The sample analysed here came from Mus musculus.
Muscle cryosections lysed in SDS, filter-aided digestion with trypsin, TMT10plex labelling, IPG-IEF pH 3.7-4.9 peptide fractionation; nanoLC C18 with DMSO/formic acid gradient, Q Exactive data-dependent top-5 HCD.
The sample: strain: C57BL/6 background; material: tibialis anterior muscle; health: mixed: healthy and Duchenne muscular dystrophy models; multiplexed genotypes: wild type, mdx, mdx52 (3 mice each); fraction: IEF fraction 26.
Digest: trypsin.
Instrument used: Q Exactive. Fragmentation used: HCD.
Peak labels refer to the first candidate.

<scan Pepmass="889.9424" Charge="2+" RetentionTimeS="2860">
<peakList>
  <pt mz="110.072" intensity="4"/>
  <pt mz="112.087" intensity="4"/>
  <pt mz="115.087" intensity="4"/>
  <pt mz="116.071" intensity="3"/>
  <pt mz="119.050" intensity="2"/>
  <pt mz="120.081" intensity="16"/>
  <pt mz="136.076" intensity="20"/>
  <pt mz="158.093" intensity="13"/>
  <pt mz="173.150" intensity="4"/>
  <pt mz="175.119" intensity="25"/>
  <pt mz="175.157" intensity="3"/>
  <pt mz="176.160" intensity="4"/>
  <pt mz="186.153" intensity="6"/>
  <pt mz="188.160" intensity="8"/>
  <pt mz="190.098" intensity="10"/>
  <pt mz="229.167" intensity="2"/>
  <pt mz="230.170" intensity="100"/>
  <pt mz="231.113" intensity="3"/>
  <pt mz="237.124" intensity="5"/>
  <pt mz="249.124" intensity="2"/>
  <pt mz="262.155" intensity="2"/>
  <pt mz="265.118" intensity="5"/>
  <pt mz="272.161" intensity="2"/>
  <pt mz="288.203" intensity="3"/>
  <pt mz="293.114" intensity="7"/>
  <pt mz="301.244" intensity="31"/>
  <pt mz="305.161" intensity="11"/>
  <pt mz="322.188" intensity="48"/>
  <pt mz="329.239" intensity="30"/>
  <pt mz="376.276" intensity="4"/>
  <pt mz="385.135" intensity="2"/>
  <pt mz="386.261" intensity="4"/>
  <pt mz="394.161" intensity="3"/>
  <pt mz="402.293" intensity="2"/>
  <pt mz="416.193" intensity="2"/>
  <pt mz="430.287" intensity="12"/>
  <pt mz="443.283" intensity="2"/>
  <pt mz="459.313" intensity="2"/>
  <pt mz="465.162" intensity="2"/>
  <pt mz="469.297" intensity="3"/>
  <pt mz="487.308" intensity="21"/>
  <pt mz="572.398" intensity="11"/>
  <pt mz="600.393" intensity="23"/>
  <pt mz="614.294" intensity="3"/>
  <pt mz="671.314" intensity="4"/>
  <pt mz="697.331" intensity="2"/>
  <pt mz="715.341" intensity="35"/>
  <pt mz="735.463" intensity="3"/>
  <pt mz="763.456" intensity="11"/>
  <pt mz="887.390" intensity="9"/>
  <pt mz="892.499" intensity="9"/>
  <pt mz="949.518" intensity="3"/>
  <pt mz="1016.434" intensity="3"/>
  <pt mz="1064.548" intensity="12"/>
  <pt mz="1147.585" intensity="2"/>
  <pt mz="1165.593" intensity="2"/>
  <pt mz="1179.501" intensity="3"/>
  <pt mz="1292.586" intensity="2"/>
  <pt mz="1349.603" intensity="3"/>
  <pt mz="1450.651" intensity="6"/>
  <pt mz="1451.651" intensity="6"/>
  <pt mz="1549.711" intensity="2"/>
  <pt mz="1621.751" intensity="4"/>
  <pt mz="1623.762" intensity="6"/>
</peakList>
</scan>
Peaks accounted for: y1+ at 175.12, y2+ at 322.19, y4+ at 614.29, y5+ at 715.34, y7+ at 887.39, y8+ at 1016.43, y9+ at 1179.50, y10+ at 1292.59, y11+ at 1349.60, y12+ at 1450.65, b1+ at 329.24, b2+ at 430.29, b3+ at 487.31, b4+ at 600.39, b5+ at 763.46, b6+ at 892.50, b7+ at 949.52, b8+ at 1064.55, b9+ at 1165.59, y1-NH3+ at 158.09, y2-NH3+ at 305.16, y5-H2O+ at 697.33, b3-H2O+ at 469.30, b9-H2O+ at 1147.59, a1+ at 301.24, a2+ at 402.29, a3+ at 459.31, a4+ at 572.40, a5+ at 735.46, internal TY-CO at 237.12, internal TY at 265.12, internal TGL at 272.16, internal YE at 293.11, internal TYE at 394.16, internal YEGN[+0.9840] at 465.16, imm. R-NH3 at 112.09, imm. F at 120.08, imm. Y at 136.08, whole tag at 230.17, y12+ M+1 at 1451.65
Candidate: [+229.1629]-VTGLYEGN[+0.9840]TYEFR
How sure: firm
Alternative assignments: none found
Modified residues: a TMT 6/10/11-plex tag on the N-terminus and deamidation on N8
Chemical formula: C78[13C]4H120N17[15N]O26
Monoisotopic mass: 1777.8726 Da
Precursor mass error: -1.3 ppm
Intensity explained: 85%
Protein: Titin (Ttn, A2ASS6)
Location: 19553-19565
Taxon: Mus musculus
Measured neutral mass: 1777.870 Da
Residues whose order the peaks leave open: Y10-E11